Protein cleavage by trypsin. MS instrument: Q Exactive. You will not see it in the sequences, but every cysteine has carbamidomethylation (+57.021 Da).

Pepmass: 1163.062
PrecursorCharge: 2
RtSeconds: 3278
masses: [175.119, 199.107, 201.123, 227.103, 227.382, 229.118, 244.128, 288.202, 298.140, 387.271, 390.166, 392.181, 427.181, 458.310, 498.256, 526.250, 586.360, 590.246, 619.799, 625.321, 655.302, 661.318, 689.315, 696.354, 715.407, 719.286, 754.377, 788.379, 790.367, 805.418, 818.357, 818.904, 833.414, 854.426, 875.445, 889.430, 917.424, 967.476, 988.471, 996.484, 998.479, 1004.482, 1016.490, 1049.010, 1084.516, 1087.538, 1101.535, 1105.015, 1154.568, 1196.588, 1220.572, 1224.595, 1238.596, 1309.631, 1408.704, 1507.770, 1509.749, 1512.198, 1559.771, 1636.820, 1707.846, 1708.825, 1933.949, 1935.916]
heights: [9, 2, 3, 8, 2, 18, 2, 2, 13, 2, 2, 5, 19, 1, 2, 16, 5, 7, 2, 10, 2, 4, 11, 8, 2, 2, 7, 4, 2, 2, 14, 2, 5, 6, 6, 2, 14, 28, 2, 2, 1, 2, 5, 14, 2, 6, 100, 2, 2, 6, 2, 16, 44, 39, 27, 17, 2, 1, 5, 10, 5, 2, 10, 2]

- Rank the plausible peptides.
  VEYPEAEVVAHPECEQAVLR
Posterior probability: 0.99

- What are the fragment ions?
  175.119 is y1+; 199.107 is PE-CO internal; 201.123 is a2+; 227.103 is PE internal; 229.118 is b2+; 288.202 is y2+; 298.140 is PEA internal; 387.271 is y3+; 390.166 is EYP internal; 392.181 is b3+; 427.181 is PEAE internal; 458.310 is y4+; 526.250 is PEAEV internal; 586.360 is y5+; 619.799 is y10++; 625.321 is PEAEVV internal; 661.318 is b12++; 689.315 is b6+; 715.407 is y6+; 754.377 is y13++; 790.367 is a7+; 818.357 is b7+; 818.904 is y14++; 854.426 is y15++; 875.445 is y7+; 889.430 is a8+; 917.424 is b8+; 967.476 is y17++; 998.479 is b9-H2O+; 1004.482 is y8+; 1016.490 is b9+; 1049.010 is y18++; 1084.516 is y9-NH3+; 1087.538 is b10+; 1101.535 is y9+; 1105.015 is y19-NH3++; 1196.588 is a11+; 1220.572 is y10-H2O+; 1224.595 is b11+; 1238.596 is y10+; 1309.631 is y11+; 1408.704 is y12+; 1507.770 is y13+; 1636.820 is y14+; 1707.846 is y15+; 1933.949 is y17+

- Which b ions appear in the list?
  b2, b3, b6, b7, b8, b9, b10, b11 and b12.